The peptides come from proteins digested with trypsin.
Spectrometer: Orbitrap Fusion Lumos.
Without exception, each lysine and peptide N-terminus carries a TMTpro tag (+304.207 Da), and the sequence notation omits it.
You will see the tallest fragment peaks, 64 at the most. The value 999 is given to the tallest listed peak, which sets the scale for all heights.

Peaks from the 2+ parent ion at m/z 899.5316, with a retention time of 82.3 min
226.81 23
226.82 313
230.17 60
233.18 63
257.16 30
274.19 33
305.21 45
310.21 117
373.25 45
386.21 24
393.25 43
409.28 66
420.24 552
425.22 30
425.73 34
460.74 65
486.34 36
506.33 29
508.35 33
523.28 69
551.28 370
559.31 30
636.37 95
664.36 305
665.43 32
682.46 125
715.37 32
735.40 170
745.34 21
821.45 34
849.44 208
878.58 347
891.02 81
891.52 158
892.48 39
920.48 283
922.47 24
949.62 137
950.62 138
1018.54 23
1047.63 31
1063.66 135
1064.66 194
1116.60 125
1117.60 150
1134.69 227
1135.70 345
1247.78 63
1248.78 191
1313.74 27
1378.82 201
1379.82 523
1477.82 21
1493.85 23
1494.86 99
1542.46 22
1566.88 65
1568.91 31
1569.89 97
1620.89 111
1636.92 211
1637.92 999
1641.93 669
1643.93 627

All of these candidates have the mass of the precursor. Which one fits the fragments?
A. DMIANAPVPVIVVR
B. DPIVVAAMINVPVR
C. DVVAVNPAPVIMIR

Option A. How many b and y ions match? 17 for A, 3 for B and 3 for C.

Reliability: secure
Labelled peaks:
274.19 → y2
373.25 → y3
486.34 → y4
682.46 → y6
878.58 → y8
949.62 → y9
1063.66 → y10
1134.69 → y11
1247.78 → y12
1378.82 → y13
420.24 → b1
551.28 → b2
664.36 → b3
735.40 → b4
849.44 → b5
920.48 → b6
1116.60 → b8
257.16 → y2-17
665.43 → y6-17
523.28 → a2
636.37 → a3
821.45 → a5
892.48 → a6
310.21 → internal-PVI
393.25 → internal-PVPV
409.28 → internal-VPVI
506.33 → internal-PVPVI
508.35 → internal-PVIVV
305.21 → whole tag
950.62 → y9 isotope
1117.60 → b8 isotope